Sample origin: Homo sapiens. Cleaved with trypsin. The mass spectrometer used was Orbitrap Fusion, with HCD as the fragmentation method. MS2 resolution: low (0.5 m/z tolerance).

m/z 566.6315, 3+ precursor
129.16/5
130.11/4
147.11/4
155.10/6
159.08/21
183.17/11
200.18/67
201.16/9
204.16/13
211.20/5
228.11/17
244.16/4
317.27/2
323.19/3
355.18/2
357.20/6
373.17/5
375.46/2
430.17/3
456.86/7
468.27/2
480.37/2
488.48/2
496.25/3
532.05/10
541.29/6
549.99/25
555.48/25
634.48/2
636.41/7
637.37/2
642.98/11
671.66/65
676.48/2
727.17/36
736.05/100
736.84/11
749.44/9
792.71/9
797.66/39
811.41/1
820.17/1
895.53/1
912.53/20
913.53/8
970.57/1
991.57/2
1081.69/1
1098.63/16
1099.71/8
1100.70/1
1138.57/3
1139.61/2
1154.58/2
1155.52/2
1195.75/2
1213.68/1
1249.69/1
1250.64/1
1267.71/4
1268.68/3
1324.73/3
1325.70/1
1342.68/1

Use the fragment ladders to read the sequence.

The precursor at m/z 566.6315, charge 3+, has a neutral mass of 1696.873 Da.

y ions, from the C-terminus, starting at water plus a proton (19.018):
y1 147.11: +128.09 = K/Q
y2 204.16: +57.05 = G
y3 317.27: +113.11 = L/I
y4 480.37: +163.10 = Y
y5 636.41: +156.04 = R
y6 749.44: +113.03 = L/I
y7 912.53: +163.09 = Y
y8 1098.63: +186.10 = W
MH+ exceeds the last y ion by 599.25, corresponding to residues not identified by this step

The b ladder begins at 1.007 (a proton) and is read from the N-terminus:
b2 228.11: +227.10 = maybe A + R, or K/Q + V, or L/I + N; order not shown
b3 357.20: +129.09 = E

Across the two ladders, b 357.20 to the complement of y 1098.63: 243.06 = maybe D + K/Q, or E + N, or G + W, or R + S; order not shown

From these steps alone: {227.10}E{243.06}WYLRYLG(K/Q). Read L as L or I.

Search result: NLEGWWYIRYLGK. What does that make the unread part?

NL accounts for the 227.10 gap (calc. 227.127).
GW accounts for the 243.06 gap (calc. 243.101).
Whole peptide: calculated 1696.873 Da, measured 1696.873.

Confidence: 0.99
Ion assignments: 147.11 y1, 204.16 y2, 317.27 y3, 480.37 y4, 636.41 y5, 749.44 y6, 912.53 y7, 456.86 y7^2, 1098.63 y8, 549.99 y8^2, 642.98 y9^2, 671.66 y10^2, 736.05 y11^2, 792.71 y12^2, 228.11 b2, 357.20 b3, 532.05 b8^2, 129.16 y1-H2O, 1267.71 y9-NH3, 1324.73 y10-NH3, 727.17 y11-H2O^2, 211.20 b2-NH3, 200.18 a2, 159.08 W immonium, 637.37 y5 M+1, 913.53 y7 M+1, 1099.71 y8 M+1, 1268.68 y9-NH3 M+1, 1325.70 y10-NH3 M+1